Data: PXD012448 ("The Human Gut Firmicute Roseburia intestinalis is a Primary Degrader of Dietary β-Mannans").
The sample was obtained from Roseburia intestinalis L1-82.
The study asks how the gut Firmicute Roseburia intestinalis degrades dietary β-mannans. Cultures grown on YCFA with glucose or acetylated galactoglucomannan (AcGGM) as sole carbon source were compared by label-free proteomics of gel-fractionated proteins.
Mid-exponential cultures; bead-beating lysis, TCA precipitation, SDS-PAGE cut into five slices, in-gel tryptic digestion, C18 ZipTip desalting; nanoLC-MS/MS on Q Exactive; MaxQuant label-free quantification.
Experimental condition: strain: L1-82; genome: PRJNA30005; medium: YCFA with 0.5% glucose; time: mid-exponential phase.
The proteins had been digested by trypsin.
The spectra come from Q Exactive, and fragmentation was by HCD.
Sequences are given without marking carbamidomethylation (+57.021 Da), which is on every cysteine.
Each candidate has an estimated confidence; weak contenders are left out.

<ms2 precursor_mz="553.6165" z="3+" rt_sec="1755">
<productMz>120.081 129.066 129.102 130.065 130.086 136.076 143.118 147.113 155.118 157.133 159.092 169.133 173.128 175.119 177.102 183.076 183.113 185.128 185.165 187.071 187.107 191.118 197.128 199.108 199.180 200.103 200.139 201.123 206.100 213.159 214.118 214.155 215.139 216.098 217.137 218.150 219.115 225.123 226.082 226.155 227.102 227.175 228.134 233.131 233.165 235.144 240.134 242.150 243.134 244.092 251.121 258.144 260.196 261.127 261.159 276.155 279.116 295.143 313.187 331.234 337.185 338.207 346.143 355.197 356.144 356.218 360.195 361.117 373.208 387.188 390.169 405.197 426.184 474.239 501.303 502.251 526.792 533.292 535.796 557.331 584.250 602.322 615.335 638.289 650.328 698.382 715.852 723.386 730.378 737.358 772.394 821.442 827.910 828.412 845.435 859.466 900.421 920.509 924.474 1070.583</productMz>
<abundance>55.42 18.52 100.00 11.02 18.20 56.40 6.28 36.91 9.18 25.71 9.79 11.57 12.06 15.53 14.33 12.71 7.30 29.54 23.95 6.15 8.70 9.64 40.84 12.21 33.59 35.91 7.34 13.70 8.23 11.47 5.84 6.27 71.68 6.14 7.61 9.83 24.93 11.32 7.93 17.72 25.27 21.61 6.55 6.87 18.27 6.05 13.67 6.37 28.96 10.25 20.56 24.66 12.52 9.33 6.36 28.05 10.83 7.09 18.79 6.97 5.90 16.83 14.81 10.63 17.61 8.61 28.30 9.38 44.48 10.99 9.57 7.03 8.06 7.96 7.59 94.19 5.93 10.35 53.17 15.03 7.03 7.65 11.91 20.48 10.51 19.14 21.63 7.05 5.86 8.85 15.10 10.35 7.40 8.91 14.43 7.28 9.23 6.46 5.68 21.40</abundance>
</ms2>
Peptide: VIM[Oxidation]IEAGANEIPEEK
Est. probability: 99%
Precursor mass error: +2.6 ppm
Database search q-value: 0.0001
From protein: Polyribonucleotide nucleotidyltransferase (pnp, C7GDJ9)
Position in protein: 206-220
Order not fixed by the main ion series: V1-I2, I4-E5, A6-G7, A8-E10
What each peak is: {"y1-H2O": 129.102, "y1-NH3": 130.086, "y1": 147.113, "a2": 185.165, "b2": 213.159, "y2-H2O": 258.144, "y2": 276.155, "b3": 360.195, "y3-H2O": 387.188, "y3": 405.197, "y4": 502.251, "b5": 602.322, "y5": 615.335, "y12^2": 650.328, "b7": 730.378}
Probable second peptide in the scan: LAVTYPEIAK/2 at m/z 552.82, with b2 185.128, y2 218.150, y3 331.234, y5 557.331, y7 821.442, y8 920.509